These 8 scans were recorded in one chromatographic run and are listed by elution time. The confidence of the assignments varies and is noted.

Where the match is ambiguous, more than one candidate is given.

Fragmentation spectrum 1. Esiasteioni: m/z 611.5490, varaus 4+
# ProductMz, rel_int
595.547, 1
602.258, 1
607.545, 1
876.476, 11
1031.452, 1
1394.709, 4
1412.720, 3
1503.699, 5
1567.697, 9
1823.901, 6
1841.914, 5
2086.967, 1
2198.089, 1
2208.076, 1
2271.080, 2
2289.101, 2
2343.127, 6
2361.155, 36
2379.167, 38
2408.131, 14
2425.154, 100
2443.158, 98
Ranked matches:
1. GPGKM[+15.9949]DSRGEHRQDRRERPY (toss-up, 60%)
Fragment assignments:
p-CH4SO++++: 595.547
b6+: 602.258
y6+: 876.476
b10+: 1031.452
y10-H2O+: 1394.709
y10+: 1412.720
b14-CH4SO+: 1503.699
b14+: 1567.697
y14-H2O+: 1823.901
y14+: 1841.914
y16-NH3+: 2086.967
b19-CH4SO+: 2198.089
y18-H2O+: 2271.080
y18+: 2289.101
p+: 2443.158

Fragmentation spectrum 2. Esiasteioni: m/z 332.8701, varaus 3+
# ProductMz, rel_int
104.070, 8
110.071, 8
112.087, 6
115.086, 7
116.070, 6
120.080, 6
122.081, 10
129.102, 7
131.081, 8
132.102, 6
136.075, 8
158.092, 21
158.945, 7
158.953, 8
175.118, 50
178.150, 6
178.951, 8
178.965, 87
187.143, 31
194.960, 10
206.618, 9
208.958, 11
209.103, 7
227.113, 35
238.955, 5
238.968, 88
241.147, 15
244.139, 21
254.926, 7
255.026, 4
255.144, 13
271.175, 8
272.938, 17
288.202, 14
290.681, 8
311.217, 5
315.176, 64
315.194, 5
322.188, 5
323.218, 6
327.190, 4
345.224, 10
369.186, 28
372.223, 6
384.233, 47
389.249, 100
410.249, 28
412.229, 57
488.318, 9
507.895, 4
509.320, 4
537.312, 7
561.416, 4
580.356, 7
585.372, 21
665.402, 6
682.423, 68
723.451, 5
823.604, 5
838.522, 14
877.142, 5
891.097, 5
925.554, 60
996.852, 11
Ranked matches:
1. ASRPPVTLR (near certain, 99%)
Bonds covered: 8 of 8
Fragment assignments:
imm R-NH3: 112.087
a2+: 131.081
b3++: 158.092
y1+: 175.118
b4++: 206.618
internal-SR: 244.139
b5++: 255.144
y2-NH3+: 271.175
y2+: 288.202
b3+: 315.176
p-NH3+++: 327.190
y3-NH3+: 372.223
a4+: 384.233
y3+: 389.249
b4+: 412.229
y4+: 488.318
y5+: 585.372
y6-NH3+: 665.402
y6+: 682.423
y7+: 838.522
y8+: 925.554

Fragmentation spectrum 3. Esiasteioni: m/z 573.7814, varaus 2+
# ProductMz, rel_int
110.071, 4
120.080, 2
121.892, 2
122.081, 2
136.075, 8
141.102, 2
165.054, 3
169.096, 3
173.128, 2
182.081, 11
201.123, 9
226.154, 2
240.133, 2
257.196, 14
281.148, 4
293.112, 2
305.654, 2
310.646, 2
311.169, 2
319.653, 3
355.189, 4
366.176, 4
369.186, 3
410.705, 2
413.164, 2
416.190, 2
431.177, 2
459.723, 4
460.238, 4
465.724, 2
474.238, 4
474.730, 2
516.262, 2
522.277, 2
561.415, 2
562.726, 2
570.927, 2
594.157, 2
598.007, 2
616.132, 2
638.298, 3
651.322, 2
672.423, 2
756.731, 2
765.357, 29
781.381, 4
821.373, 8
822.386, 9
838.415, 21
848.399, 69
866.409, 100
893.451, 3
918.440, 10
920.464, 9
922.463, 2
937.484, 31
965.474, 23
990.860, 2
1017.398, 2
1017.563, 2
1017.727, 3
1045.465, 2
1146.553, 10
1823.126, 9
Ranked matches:
1. DLHRENTVY (near certain, 99%)
Bonds covered: 8 of 8
Fragment assignments:
imm H: 110.071
imm Y: 136.075
y1+: 182.081
a2+: 201.123
y2+: 281.148
b3+: 366.176
y7++: 459.723
b8-H2O++: 474.238
b8-NH3++: 474.730
y8++: 516.262
b4+: 522.277
b5+: 651.322
b6+: 765.357
y6+: 781.381
a7+: 838.415
b7-H2O+: 848.399
b7+: 866.409
y7+: 918.440
a8+: 937.484
b8+: 965.474
p+: 1146.553

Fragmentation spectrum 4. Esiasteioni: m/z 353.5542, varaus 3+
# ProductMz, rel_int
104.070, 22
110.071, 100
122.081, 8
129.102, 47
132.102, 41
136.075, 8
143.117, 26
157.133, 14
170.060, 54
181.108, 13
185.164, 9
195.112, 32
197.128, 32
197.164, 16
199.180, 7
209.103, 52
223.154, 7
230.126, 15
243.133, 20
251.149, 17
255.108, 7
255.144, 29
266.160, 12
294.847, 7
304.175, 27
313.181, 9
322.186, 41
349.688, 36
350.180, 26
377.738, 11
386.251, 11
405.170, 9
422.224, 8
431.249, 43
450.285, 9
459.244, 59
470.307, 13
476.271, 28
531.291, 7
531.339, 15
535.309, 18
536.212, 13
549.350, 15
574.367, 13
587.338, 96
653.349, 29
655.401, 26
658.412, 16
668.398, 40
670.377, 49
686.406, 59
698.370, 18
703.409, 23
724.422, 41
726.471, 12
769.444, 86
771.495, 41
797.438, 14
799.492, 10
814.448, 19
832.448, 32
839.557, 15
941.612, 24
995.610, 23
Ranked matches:
1. HAIHKVLQL (near certain, 99%)
Bonds covered: 7 of 8
Fragment assignments:
imm H: 110.071
y1+: 132.102
a2+: 181.108
b2+: 209.103
b4++: 230.126
y2-NH3+: 243.133
b3-H2O+: 304.175
b3+: 322.186
a4+: 431.249
b4+: 459.244
b5+: 587.338
a6+: 658.412
b6-H2O+: 668.398
b6+: 686.406
a7+: 771.495
b7+: 799.492

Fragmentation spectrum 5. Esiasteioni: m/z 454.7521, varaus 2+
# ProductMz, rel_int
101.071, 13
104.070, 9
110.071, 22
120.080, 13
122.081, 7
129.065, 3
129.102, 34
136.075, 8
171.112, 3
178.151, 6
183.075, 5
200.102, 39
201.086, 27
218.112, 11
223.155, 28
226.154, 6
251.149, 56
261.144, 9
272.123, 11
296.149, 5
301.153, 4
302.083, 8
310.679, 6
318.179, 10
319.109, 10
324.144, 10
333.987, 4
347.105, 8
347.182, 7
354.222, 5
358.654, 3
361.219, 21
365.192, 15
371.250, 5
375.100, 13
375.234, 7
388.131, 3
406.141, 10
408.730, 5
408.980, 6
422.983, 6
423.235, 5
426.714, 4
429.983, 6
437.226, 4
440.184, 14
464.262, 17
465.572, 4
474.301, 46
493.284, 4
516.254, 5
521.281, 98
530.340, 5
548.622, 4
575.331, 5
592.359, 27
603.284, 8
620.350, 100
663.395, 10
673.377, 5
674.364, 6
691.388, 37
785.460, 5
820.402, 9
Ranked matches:
1. HLNVGVAQA (near certain, 99%)
Bonds covered: 6 of 8
Fragment assignments:
imm Q: 101.071
imm H: 110.071
internal-VA: 171.112
y2-H2O+: 200.102
y2-NH3+: 201.086
y2+: 218.112
a2+: 223.155
b2+: 251.149
b5++: 261.144
y3-NH3+: 272.123
b6++: 310.679
b3-H2O+: 347.182
b3+: 365.192
b4+: 464.262
a5+: 493.284
b5+: 521.281
a6+: 592.359
b6+: 620.350
a7+: 663.395
b7-H2O+: 673.377
b7-NH3+: 674.364
b7+: 691.388

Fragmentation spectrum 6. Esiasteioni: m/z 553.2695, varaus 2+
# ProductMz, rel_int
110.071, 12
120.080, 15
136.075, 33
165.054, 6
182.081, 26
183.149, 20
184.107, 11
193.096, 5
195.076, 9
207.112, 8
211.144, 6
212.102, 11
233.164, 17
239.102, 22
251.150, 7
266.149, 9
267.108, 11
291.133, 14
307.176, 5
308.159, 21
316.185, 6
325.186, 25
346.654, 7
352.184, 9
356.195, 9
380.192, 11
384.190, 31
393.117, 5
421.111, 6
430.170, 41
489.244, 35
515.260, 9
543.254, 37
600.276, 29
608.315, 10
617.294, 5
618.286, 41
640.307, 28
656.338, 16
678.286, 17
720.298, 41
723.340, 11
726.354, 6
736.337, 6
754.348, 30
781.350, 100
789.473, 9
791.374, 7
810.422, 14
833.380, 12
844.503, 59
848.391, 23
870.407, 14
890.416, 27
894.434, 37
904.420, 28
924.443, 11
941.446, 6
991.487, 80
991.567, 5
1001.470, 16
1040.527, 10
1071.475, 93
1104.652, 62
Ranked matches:
1. NPIYEHIGY (near certain, 99%)
Bonds covered: 8 of 8
Fragment assignments:
imm H: 110.071
imm Y: 136.075
y1+: 182.081
internal-PI-CO: 183.149
a2+: 184.107
b2-NH3+: 195.076
internal-PI: 211.144
b2+: 212.102
y2+: 239.102
internal-HI: 251.150
internal-EH: 267.108
b3-H2O+: 307.176
b3-NH3+: 308.159
b3+: 325.186
y3+: 352.184
internal-EHI: 380.192
internal-YEH: 430.170
y4+: 489.244
internal-IYEH: 543.254
b5+: 617.294
y5+: 618.286
internal-PIYEH: 640.307
a6+: 726.354
b6-H2O+: 736.337
b6+: 754.348
y6+: 781.350
y7+: 894.434
y8+: 991.487

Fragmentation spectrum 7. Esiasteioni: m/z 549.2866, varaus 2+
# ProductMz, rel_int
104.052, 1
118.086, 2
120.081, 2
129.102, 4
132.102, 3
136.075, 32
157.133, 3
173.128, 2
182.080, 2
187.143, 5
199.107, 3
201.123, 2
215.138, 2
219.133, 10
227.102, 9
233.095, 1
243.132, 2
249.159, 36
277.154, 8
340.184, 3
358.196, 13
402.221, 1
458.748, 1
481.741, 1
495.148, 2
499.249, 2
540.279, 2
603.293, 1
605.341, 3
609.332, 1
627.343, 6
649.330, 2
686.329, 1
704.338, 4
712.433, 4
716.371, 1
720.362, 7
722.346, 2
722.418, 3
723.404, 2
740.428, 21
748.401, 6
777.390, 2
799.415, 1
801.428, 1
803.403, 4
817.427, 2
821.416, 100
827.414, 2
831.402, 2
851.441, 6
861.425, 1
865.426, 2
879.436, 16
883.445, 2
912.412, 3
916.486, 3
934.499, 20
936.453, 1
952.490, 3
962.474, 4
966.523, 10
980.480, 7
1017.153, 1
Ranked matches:
1. YLTDRVMTV (near certain, 99%)
Bonds covered: 8 of 8
Fragment assignments:
imm M: 104.052
y1+: 118.086
imm Y: 136.075
internal-LT-CO: 187.143
y2-H2O+: 201.123
internal-LT: 215.138
y2+: 219.133
internal-MT: 233.095
a2+: 249.159
b2+: 277.154
y8-H2O++: 458.748
b8-H2O++: 481.741
p-H2O++: 540.279
y5+: 605.341
b5+: 649.330
y6+: 720.362
b6+: 748.401
y7-H2O+: 803.403
y7+: 821.416
a7+: 851.441
b7-H2O+: 861.425
b7+: 879.436
y8-H2O+: 916.486
y8+: 934.499
a8+: 952.490
b8-H2O+: 962.474
b8+: 980.480

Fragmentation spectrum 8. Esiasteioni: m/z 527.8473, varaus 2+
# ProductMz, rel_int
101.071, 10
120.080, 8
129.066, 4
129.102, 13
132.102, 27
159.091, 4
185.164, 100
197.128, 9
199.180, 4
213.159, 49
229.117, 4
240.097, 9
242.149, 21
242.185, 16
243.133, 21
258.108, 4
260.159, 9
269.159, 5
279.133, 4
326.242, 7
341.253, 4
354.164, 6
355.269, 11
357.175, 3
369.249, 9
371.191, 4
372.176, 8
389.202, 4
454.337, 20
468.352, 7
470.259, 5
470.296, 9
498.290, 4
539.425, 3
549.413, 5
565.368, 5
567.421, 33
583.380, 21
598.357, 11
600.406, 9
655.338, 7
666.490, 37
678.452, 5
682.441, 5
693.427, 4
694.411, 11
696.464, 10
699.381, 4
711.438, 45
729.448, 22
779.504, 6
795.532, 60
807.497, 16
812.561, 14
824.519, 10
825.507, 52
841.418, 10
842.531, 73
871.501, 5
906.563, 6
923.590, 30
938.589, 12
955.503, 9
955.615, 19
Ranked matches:
1. VLLKIVEQI (near certain, 99%)
Bonds covered: 8 of 8
Fragment assignments:
imm Q: 101.071
y1+: 132.102
a2+: 185.164
b2+: 213.159
internal-VE: 229.117
internal-EQ-H2O: 240.097
y2-H2O+: 242.149
internal-LK: 242.185
y2-NH3+: 243.133
internal-EQ: 258.108
y2+: 260.159
b3+: 326.242
internal-KIV: 341.253
internal-LLK: 355.269
internal-VEQ: 357.175
y3-H2O+: 371.191
y3-NH3+: 372.176
y3+: 389.202
b4+: 454.337
internal-LLKI: 468.352
y4-H2O+: 470.259
internal-KIVE: 470.296
a5+: 539.425
b5-H2O+: 549.413
b5+: 567.421
b6+: 666.490
y6-H2O+: 711.438
y6+: 729.448
b7+: 795.532
y7-H2O+: 824.519
y7-NH3+: 825.507
y7+: 842.531
b8-NH3+: 906.563
b8+: 923.590
y8-NH3+: 938.589
y8+: 955.615

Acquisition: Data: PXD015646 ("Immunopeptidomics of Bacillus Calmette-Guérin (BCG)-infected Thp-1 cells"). Recorded for this sample: organism: Homo sapiens infected with Mycobacterium bovis BCG; strain: THP-1; material: macrophage-like cells (PMA-differentiated); treatment: infection with BCG-GFP; extract: HLA class I-bound peptides (W6/32 immunoprecipitation); fraction: pooled odd HPLC fractions. Keep in mind that nobody digested this sample with a protease before measuring it. Data acquired on Orbitrap Fusion Lumos.